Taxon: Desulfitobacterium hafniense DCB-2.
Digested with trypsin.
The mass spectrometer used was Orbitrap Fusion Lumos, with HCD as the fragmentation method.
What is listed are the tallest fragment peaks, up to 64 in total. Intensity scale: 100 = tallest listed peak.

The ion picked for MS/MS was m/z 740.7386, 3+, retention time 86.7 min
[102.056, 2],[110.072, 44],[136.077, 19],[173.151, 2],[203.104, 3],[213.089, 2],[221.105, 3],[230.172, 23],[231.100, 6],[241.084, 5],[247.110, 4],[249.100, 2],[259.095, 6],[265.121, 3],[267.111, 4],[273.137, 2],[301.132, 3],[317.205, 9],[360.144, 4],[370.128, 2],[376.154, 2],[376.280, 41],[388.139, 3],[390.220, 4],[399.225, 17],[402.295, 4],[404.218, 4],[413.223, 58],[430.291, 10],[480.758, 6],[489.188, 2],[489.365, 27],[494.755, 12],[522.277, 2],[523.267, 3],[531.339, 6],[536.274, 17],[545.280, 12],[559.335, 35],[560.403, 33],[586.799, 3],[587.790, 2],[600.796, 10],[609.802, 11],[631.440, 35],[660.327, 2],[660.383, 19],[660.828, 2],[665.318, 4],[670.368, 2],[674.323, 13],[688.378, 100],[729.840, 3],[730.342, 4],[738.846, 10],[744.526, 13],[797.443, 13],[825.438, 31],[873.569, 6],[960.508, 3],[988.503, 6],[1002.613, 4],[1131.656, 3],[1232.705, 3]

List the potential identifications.
* (+229.16)-SIEEHYTEEELAAIK(+229.16), 99%

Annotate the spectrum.
mz,ion
102.056,Imm-E
110.072,Imm-H
136.077,Imm-Y
203.104,int(TE-CO)
213.089,int(TE-H2O)
230.172,cleaved tag
231.100,int(TE)
241.084,int(EE-H2O)
247.110,int(YT-H2O)
249.100,int(EH-H2O)
259.095,int(EE)
265.121,int(YT)
267.111,int(EH)
273.137,int(HY-CO)
301.132,int(HY)
317.205,b1
360.144,int(TEE)
370.128,int(EEE-H2O)
376.280,y1
388.139,int(EEE)
402.295,a2
404.218,b5-H2O^2+
413.223,b5^2+
430.291,b2
489.188,int(TEEE)
489.365,y2
494.755,b6^2+
531.339,a3
536.274,b7-H2O^2+
545.280,b7^2+
559.335,b3
560.403,y3
600.796,b8-H2O^2+
609.802,b8^2+
631.440,y4
660.383,a4
665.318,b9-H2O^2+
670.368,b4-H2O
674.323,b9^2+
688.378,b4
729.840,b10-H2O^2+
730.342,b10-H2O^2+ isotope
738.846,b10^2+
744.526,y5
797.443,a5
825.438,b5
873.569,y6
960.508,a6
988.503,b6
1002.613,y7
1131.656,y8
1232.705,y9

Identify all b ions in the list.
b1, b2, b3, b4, b5, b6, b7, b8, b9 and b10.

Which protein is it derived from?
[methyl-Co(III) glycine betaine-specific corrinoid protein]--tetrahydrofolate methyltransferase (mtgA, Q24SP6), residues 130 to 144.

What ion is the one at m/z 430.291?
The ion at m/z 430.291 is b2, corresponding to the first 2 residues (SI), charge 1+.